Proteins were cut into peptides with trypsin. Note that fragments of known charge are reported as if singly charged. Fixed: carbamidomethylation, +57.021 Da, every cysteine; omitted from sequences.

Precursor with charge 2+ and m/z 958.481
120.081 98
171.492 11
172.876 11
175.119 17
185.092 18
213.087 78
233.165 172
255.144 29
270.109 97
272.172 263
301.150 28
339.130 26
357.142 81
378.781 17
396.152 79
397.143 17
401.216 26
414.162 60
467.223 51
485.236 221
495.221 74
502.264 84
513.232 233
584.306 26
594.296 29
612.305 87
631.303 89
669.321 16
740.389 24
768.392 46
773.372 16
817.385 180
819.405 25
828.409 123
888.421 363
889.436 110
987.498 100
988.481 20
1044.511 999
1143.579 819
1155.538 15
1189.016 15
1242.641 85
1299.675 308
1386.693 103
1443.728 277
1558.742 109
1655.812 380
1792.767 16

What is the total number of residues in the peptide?
Residue count: 18.

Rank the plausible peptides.
FLPDGSGVVGVAWETEPR (confidence 0.99)

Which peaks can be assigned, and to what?
y1 +R = 175.12 | y2 +P = 272.17 | y3 +E = 401.22 | y4 +T = 502.26 | y5 +E = 631.30 | y6 +W = 817.39 | y7 +A = 888.42 | y8 +V = 987.50 | y9 +G = 1044.51 | y10 +V = 1143.58 | y11 +V = 1242.64 | y12 +G = 1299.68 | y13 +S = 1386.69 | y14 +G = 1443.73 | y15 +D = 1558.74 | y16 +P = 1655.81 | y16++ = 828.41 | b8 = 773.37 | y2-NH3 = 255.14 | y4-NH3 = 485.24 | y16-H2O++ = 819.41 | a2 = 233.17 | int. PD-CO = 185.09 | int. PD = 213.09 | int. PDG = 270.11 | int. GSGV = 301.15 | int. PDGS = 357.14 | int. PDGSG = 414.16 | int. PDGSGV = 513.23 | F immonium = 120.08

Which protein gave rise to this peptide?
Acylamino-acid-releasing enzyme (LOC113492196, A0A7E5VAP2, Trichoplusia ni), residues 232 to 249.

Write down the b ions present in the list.
b8.